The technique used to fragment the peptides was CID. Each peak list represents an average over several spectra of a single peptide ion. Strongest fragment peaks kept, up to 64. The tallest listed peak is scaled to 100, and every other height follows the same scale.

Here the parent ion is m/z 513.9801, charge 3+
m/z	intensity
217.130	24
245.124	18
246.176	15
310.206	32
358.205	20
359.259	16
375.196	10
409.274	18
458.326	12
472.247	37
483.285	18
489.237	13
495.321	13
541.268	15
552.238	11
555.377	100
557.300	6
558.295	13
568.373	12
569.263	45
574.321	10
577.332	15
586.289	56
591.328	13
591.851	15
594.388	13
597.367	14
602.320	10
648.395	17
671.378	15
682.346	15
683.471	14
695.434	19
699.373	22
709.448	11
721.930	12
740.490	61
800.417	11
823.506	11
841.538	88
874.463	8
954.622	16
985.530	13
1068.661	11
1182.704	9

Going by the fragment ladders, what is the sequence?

The precursor has m/z 513.9801 and charge 3+, which gives a neutral mass of 1538.918 Da.

y ladder, read from the C-terminal end, beginning with water plus a proton (19.018):
y2 246.176: +227.158 = possibly A + R, or K + V (order not shown)
y3 359.259: +113.083 = L/I
y4 458.326: +99.067 = V
y5 555.377: +97.051 = P
y6 683.471: +128.094 = K
y7 740.490: +57.019 = G
y8 841.538: +101.048 = T
y9 954.622: +113.084 = L/I
y10 1068.661: +114.039 = N
y11 1182.704: +114.043 = N
Last y ion to whole peptide (MH+): 357.22 = a gap that this step does not resolve

b series from the N-terminal end, starting value H+ (1.007):
b2 245.124: +244.117 = possibly F + P, or L/I + M (order not shown)
b3 358.205: +113.081 = L/I
b4 472.247: +114.042 = N
b5 586.289: +114.042 = N
b6 699.373: +113.084 = L/I
b7 800.417: +101.044 = T
b9 985.530: +185.113 = possibly G + K (order not shown)

These singly charged ions give only part of the sequence: [244.117]LNNLTGKPVL[227.158]. L = Leu or Ile.

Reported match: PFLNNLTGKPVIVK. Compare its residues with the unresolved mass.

244.117 = PF (calculated 244.121)
227.158 = VK (calculated 227.163)
Whole peptide: calculated 1538.918 Da, measured 1538.918.

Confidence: secure, 99%
Peaks accounted for:
ion	m/z
y_5	555.377
y_8	841.538
y_7	740.490
b_5	586.289
b_5-NH3	569.263
b_4	472.247
PVI internal	310.206
a_2	217.130
b_6	699.373
b_3	358.205
b_2	245.124
PVIV internal	409.274
y_12++	648.395
y_9	954.622
y_3	359.259
y_11++	591.851
a_6	671.378
y_2	246.176
b_6-NH3	682.346
y_6	683.471
b_11++	591.328
a_5	558.295
b_9	985.530
FLNN internal	489.237
y_4	458.326
y_13++	721.930
y_10	1068.661
b_7	800.417
FLN internal	375.196
y_11	1182.704